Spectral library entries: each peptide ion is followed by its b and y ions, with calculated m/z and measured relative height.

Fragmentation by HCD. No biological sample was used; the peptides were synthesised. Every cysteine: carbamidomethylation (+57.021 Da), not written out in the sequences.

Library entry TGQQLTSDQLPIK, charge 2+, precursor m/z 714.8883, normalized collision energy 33
147.113	17	y1
159.076	15	b2
260.197	5	y2
287.135	33	b3
357.250	100	y3
400.729	1	y7(2+)
415.194	26	b4
451.253	1	y8(2+)
470.334	14	y4
507.795	1	y9(2+)
528.278	11	b5
571.824	1	y10(2+)
598.392	14	y5
629.325	2	b6
713.419	12	y6
716.357	1	b7
800.451	38	y7
831.384	2	b8
901.499	86	y8
959.443	2	b9
1014.583	47	y9
1072.527	2	b10
1142.642	18	y10
1270.700	1	y11
1327.722	1	y12

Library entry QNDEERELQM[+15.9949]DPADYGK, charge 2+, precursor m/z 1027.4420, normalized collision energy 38
147.113	19	y1
204.134	61	y2
367.198	83	y3
482.225	34	y4
553.262	8	y5
650.314	100	y6
765.341	3	y7
772.322	3	b6
901.365	8	b7
1014.449	12	b8
1142.507	11	b9
1404.570	9	b11

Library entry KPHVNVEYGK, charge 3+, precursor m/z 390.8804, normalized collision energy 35
147.113	42	y1
182.111	2	b3(2+)
184.102	2	y3(2+)
204.134	100	y2
226.155	21	b2
231.645	3	b4(2+)
288.666	15	b5(2+)
338.200	4	b6(2+)
363.214	38	b3
367.198	96	y3
462.282	10	b4
473.243	50	y8(2+)
496.240	42	y4
521.769	26	y9(2+)
576.325	21	b5
595.309	25	y5
675.394	10	b6
709.352	25	y6
804.436	5	b7
808.420	23	y7
945.479	6	y8

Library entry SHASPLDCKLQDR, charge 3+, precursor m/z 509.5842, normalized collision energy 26
175.119	9	y1
225.098	66	b2
240.614	1	b5(2+)
266.148	3	y4(2+)
290.146	4	y2
296.135	17	b3
330.195	4	y5(2+)
354.669	1	b7(2+)
383.167	13	b4
410.211	80	y6(2+)
418.204	14	y3
467.724	4	y7(2+)
480.220	3	b5
524.266	2	y8(2+)
531.289	30	y4
555.274	3	b10(2+)
572.793	46	y9(2+)
593.304	5	b6
616.309	36	y10(2+)
619.303	1	b11(2+)
651.827	100	y11(2+)
659.383	7	y5
676.817	4	b12(2+)
708.331	31	b7
819.414	7	y6
868.362	7	b8
934.441	7	y7
996.457	1	b9
1047.525	2	y8
1144.578	1	y9

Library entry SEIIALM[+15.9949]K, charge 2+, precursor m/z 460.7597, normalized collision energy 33
147.113	38	y1
217.082	100	b2
294.148	29	y2
330.166	19	b3
407.232	22	y3
478.269	60	y4
591.353	73	y5
704.438	45	y6

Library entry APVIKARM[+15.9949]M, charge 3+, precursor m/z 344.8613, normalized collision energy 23
150.058	9	y1
169.097	6	b2
262.620	1	y4(2+)
268.166	1	b3
326.667	8	y5(2+)
383.209	19	y6(2+)
432.743	53	y7(2+)
453.195	2	y3
481.270	100	y8(2+)
524.232	10	y4
652.327	18	y5
765.411	11	y6
864.479	1	y7

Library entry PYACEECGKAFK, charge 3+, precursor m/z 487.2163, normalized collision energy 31
147.113	40	y1
261.123	48	b2
275.671	4	y5(2+)
294.181	27	y2
332.160	28	b3
355.686	17	y6(2+)
365.218	35	y3
420.208	3	y7(2+)
484.729	5	y8(2+)
492.191	32	b4
493.313	7	y4
550.335	46	y5
564.744	86	y9(2+)
583.734	9	b10(2+)
600.263	100	y10(2+)
621.234	25	b5
657.268	6	b11(2+)
681.794	68	y11(2+)
710.365	54	y6
839.408	35	y7
910.307	2	b7
967.328	3	b8
968.451	41	y8
1095.423	1	b9
1128.481	19	y9
1199.518	5	y10

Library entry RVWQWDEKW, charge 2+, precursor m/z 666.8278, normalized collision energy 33
205.097	8	y1
256.177	7	b2
285.661	1	b4(2+)
333.192	17	y2
378.701	1	b5(2+)
436.214	1	b6(2+)
442.256	13	b3
462.235	7	y3
500.735	1	b7(2+)
564.783	1	b8(2+)
570.315	34	b4
577.262	3	y4
756.394	16	b5
763.341	2	y5
871.421	100	b6
891.400	1	y6
1000.464	64	b7
1077.479	1	y7
1128.558	17	b8

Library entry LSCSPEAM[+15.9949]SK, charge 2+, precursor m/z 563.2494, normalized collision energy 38
147.113	9	y1
201.123	33	b2
234.145	12	y2
339.660	32	y6(2+)
381.180	21	y3
452.217	25	y4
581.260	14	y5
678.313	100	y6
765.345	48	y7
925.375	16	y8
1012.407	19	y9

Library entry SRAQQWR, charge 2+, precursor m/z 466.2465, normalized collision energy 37
175.119	100	y1
222.122	3	b4(2+)
244.140	11	b2
286.151	6	b5(2+)
315.178	8	b3
361.198	11	y2
422.730	5	y6(2+)
443.236	32	b4
489.257	17	y3
571.295	36	b5
617.315	20	y4
688.353	66	y5
757.374	7	b6

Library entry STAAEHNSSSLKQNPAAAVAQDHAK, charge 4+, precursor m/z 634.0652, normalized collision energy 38
147.113	6	y1
189.087	77	b2
200.103	4	y5(3+)
218.150	8	y2
260.124	4	b3
331.161	5	b4
335.169	6	y6(2+)
355.209	39	y3
384.704	7	y7(2+)
420.222	6	y8(2+)
455.741	4	y9(2+)
460.204	4	b5
470.236	22	y4
485.899	4	b14(3+)
539.786	7	y11(2+)
597.263	8	b6
598.294	27	y5
669.331	91	y6
671.323	14	b13(2+)
711.306	11	b7
728.345	100	b14(2+)
768.400	38	y7
798.338	9	b8
812.390	8	b16(2+)
839.437	39	y8
847.908	8	b17(2+)
883.427	7	b18(2+)
885.370	7	b9
910.474	48	y9
968.995	4	y19(2+)
972.402	8	b10
981.511	8	y10
1078.564	16	y11
1085.486	14	b11
1192.607	5	y12
1213.581	4	b12